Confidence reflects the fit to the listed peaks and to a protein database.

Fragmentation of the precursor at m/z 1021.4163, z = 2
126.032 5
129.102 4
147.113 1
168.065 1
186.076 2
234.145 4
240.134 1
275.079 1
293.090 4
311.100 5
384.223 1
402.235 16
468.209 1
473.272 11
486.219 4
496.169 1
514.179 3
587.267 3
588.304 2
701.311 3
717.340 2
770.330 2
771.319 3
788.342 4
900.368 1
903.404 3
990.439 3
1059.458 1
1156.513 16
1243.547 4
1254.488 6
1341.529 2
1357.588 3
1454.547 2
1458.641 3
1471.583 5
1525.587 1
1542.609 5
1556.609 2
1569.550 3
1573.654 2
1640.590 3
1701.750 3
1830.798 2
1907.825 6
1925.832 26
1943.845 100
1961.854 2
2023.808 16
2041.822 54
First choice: [Acetyl]-AEKDTNSPS[Phospho]SGEEDAPASK
Conf.: 0.95
Runners-up: -
Precursor mass error: +1.0 ppm; Backbone bonds with an ion: 13 of 18; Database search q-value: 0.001; Organism: Exaiptasia diaphana; Precursor neutral mass: 2040.818 Da
What each peak is: 147.11 [y1], 234.15 [y2], 402.24 [y4], 473.27 [y5], 588.30 [y6], 717.34 [y7], 903.40 [y9], 990.44 [y10], 1254.49 [y12], 1341.53 [y13], 1556.61 [y15], 900.37 [y17^2], 486.22 [b4], 587.27 [b5], 701.31 [b6], 788.34 [b7], 1569.55 [b14], 1640.59 [b15], 129.10 [y1-18], 384.22 [y4-18], 1059.46 [y11-98], 1156.51 [y12-98], 1243.55 [y13-98], 1357.59 [y14-98], 1458.64 [y15-98], 1573.65 [y16-98], 1701.75 [y17-98], 1830.80 [y18-98], 468.21 [b4-18], 770.33 [b7-18], 771.32 [b7-17], 1471.58 [b14-98], 1542.61 [b15-98], 2041.82 [parent], 240.13 [internal-APA]

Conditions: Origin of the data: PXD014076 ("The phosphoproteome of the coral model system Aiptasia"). Sample: Exaiptasia diaphana. Sample conditions: material: whole anemones; extract: TiO2 phosphopeptide enrichment after high pH fractionation. The protein sample was treated with trypsin for digestion. Processing: isotope clusters collapsed and converted to charge 1; other peaks left as measured.